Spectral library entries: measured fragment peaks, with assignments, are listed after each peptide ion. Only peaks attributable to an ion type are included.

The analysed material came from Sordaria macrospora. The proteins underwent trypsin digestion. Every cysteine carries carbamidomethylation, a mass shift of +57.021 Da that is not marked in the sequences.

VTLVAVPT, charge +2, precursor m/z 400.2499
- 70.066   71.5 [immonium P]
- 72.081   36.4 [immonium V]
- 74.061   1.1 [immonium T]
- 86.097   11.5 [immonium L/I]
- 102.055   1.1 [y1-18]
- 120.066   1.6 [y1]
- 143.118   2.6 [int VA-28]
- 171.112   6.7 [int VA]
- 173.128   15.7 [a2]
- 183.112   4.4 [b2-18]
- 185.165   3.5 [int LV-28]
- 187.144   4.6 [int TL-28]
- 199.108   20.9 [y2-18]
- 201.124   9.9 [b2]
- 213.159   8.5 [int LV]
- 215.139   8.1 [int TL]
- 217.118   100.0 [y2]
- 284.196   13.9 [int LVA]
- 296.196   12.9 [b3-18]
- 298.176   1.2 [y3-18]
- 314.207   10.5 [b3]
- 316.185   1.3 [y3]
- 367.233   16.9 [int VAVP]
- 369.211   1.6 [y4-18]
- 383.265   3.2 [int LVAV]
- 385.243   19.5 [int TLVA]
- 413.275   3.9 [b4]
- 456.318   4.9 [a5]
- 466.302   12.2 [b5-18]
- 484.311   9.3 [b5]
- 565.376   1.1 [b6-18]
Confidence in the match: 99%

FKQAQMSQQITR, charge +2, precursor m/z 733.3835
- 120.079   9.6 [immonium F]
- 175.119   9.3 [y1]
- 258.159   4.6 [b2-18]
- 276.169   42.1 [b2]
- 404.228   12.4 [b3]
- 517.309   4.7 [y4]
- 659.842   11.0 [y11^2+]
- 863.427   41.5 [y7]
- 991.499   51.8 [y8]
- 1062.538   85.5 [y9]
- 1190.592   100.0 [b10]
Confidence in the match: 99%

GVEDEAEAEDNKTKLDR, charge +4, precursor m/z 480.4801
- 157.097   63.4 [b2]
- 173.092   29.5 [int EA-28]
- 175.119   64.3 [y1]
- 183.076   16.1 [int EA-18]
- 201.087   68.2 [int EA]
- 217.082   36.2 [int ED-28]
- 227.066   62.0 [int ED-18]
- 245.076   52.1 [int ED]
- 272.125   8.7 [int AEA]
- 290.146   13.4 [y2]
- 316.115   14.1 [int DEA]
- 356.108   66.0 [int EDE-18]
- 374.121   8.6 [int EDE]
- 401.167   6.3 [b4]
- 403.230   31.9 [y3]
- 429.245   8.9 [y7-17^2+]
- 531.323   34.3 [y4]
- 632.372   76.6 [y5]
- 651.328   39.2 [y11-17^2+]
- 686.845   7.9 [y12-17^2+]
- 759.867   12.1 [y13^2+]
- 760.468   7.9 [y6]
- 874.506   73.6 [y7]
- 972.515   14.6 [y8-17]
- 989.538   78.6 [y8]
- 1100.569   44.6 [y9-18]
- 1118.577   67.2 [y9]
- 1172.601   37.2 [y10-17]
- 1300.646   64.7 [y11-18]
- 1318.656   100.0 [y11]
- 1389.694   92.4 [y12]
- 1500.731   13.7 [y13-18]
- 1744.795   8.2 [b16]
Confidence in the match: 99%

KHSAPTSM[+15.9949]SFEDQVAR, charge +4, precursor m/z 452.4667
- 158.092   10.9 [y1-17]
- 171.112   9.0 [int VA]
- 175.119   54.3 [y1]
- 207.112   15.3 [int SF-28]
- 217.063   4.2 [int SM[+15.9949]-18]
- 229.129   12.3 [y2-17]
- 235.076   9.2 [int SM[+15.9949]]
- 235.105   7.8 [int SF]
- 244.092   13.0 [int DQ]
- 246.156   100.0 [y2]
- 266.161   13.4 [b2]
- 345.224   86.4 [y3]
- 346.179   8.4 [b7-18^2+]
- 353.192   6.5 [b3]
- 406.217   6.9 [b4-18]
- 424.230   18.9 [b4]
- 428.702   12.1 [b8^2+]
- 456.256   63.5 [y4-17]
- 472.219   22.6 [b9^2+]
- 473.282   43.8 [y4]
- 571.283   14.0 [y5-17]
- 588.309   53.8 [y5]
- 622.326   7.5 [b6]
- 667.788   6.2 [b12^2+]
- 691.346   8.9 [b7-18]
- 699.341   12.5 [y6-18]
- 700.332   9.2 [y6-17]
- 709.357   8.2 [b7]
- 717.350   30.5 [y6]
- 792.394   13.7 [b8-64]
- 838.387   18.0 [b8-18]
- 856.396   9.1 [b8]
- 925.414   48.2 [b9-18]
- 943.436   9.9 [b9]
- 1090.490   14.7 [b10]
- 1219.534   14.3 [b11]
Confidence in the match: 99%

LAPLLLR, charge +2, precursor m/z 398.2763
- 70.066   63.5 [immonium P]
- 86.097   53.1 [immonium L/I]
- 157.133   44.1 [a2]
- 169.097   1.1 [int AP]
- 175.119   11.1 [y1]
- 183.149   44.5 [int PL-28]
- 185.128   21.2 [b2]
- 211.144   23.3 [int PL]
- 271.174   1.2 [y2-17]
- 288.202   7.7 [y2]
- 306.216   100.0 [y5^2+]
- 324.228   4.7 [int PLL]
- 384.261   1.4 [y3-17]
- 401.286   67.9 [y3]
- 514.372   50.0 [y4]
- 594.398   1.4 [y5-17]
- 611.423   49.7 [y5]
- 682.456   2.1 [y6]
Confidence in the match: 90%
Close rivals: LAPLILR, probability 10%

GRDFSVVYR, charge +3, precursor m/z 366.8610
- 112.087   1.4 [immonium R-17]
- 120.081   18.6 [immonium F]
- 136.075   8.9 [immonium Y]
- 158.092   6.4 [y1-17]
- 171.148   3.0 [int VV-28]
- 175.119   34.4 [y1]
- 197.103   3.6 [b2-17]
- 199.143   1.4 [int VV]
- 214.130   4.4 [b2]
- 219.130   1.4 [y3^2+]
- 235.143   8.0 [int VY-28]
- 263.138   1.7 [int VY]
- 321.154   13.5 [y2-17]
- 329.156   15.6 [b3]
- 338.181   64.5 [y2]
- 420.226   1.8 [y3-17]
- 437.249   100.0 [y3]
- 448.229   7.2 [a4]
- 476.225   11.5 [b4]
- 535.260   19.3 [a5]
- 536.319   23.5 [y4]
- 545.246   36.4 [b5-18]
- 563.256   49.8 [b5]
- 634.330   22.7 [a6]
- 644.316   1.6 [b6-18]
- 662.322   12.9 [b6]
Confidence in the match: 99%